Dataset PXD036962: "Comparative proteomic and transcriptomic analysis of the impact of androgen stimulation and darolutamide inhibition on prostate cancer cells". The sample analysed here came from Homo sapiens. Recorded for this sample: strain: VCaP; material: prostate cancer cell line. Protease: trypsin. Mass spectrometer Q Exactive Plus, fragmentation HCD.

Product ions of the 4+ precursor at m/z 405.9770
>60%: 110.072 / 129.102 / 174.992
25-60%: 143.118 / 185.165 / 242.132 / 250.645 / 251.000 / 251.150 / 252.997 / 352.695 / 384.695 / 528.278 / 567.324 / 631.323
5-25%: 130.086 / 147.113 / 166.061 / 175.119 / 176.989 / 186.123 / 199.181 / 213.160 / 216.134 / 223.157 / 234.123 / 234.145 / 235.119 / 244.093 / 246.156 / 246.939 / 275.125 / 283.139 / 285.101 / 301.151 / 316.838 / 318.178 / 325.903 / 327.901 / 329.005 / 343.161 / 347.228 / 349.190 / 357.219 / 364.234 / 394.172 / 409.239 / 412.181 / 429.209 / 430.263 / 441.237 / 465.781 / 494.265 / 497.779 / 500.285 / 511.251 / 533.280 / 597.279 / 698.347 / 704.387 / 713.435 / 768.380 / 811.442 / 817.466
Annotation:
* 147.113 = y1
* 234.145 = y2
* 347.228 = y3
* 494.265 = y4
* 631.323 = y5
* 768.380 = y6
* 384.695 = y6^2
* 441.237 = y7^2
* 497.779 = y8^2
* 186.123 = b2
* 301.151 = b3
* 429.209 = b4
* 528.278 = b5
* 129.102 = y1-H2O
* 130.086 = y1-NH3
* 216.134 = y2-H2O
* 430.263 = y4-CH4SO
* 567.324 = y5-CH4SO
* 704.387 = y6-CH4SO
* 352.695 = y6-CH4SO^2
* 817.466 = y7-CH4SO
* 409.239 = y7-CH4SO^2
* 465.781 = y8-CH4SO^2
* 283.139 = b3-H2O
* 412.181 = b4-NH3
* 511.251 = b5-NH3
* 500.285 = a5
* 343.161 = internal-DQV
* 364.234 = internal-ILH
* 110.072 = H immonium
Call: GKDQVVILHHM[Oxidation]LSK, near certain
Formula: C71H121N21O20S
Calculated monoisotopic mass: 1619.8817 Da
Precursor mass error: -1.8 ppm
Explained intensity: 50%
Cleavages seen: 12 of 13
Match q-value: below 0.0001
Source protein: RNA cytidine acetyltransferase (NAT10, Q9H0A0)
Organism: Homo sapiens
Observed mass: 1619.879 Da
Order taken from the database: G1-K2